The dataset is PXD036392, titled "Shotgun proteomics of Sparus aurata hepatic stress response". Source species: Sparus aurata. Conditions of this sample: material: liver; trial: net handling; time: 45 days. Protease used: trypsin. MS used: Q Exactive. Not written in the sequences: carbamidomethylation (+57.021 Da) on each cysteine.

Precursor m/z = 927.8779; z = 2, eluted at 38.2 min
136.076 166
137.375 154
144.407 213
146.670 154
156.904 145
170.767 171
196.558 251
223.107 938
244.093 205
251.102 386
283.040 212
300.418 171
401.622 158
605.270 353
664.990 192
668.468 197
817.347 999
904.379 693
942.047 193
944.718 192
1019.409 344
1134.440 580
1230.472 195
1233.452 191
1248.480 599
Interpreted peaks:
136.076  immonium Y
223.107  a2
244.093  int. EN
251.102  b2
605.270  y6
817.347  y8
904.379  y9
1019.409  y10
1134.440  y11
1230.472  y12-H2O
1233.452  b11-NH3
1248.480  y12
Shortlist:
#1 SYENLNDDSPDCSGGPK [0.90]
Modifications: only the fixed ones
Monoisotopic mass: 1853.7374 Da
Error: +2.1 ppm
Share of listed intensity explained: 70%
Bond coverage: 7 of 16
Organism: Sparus aurata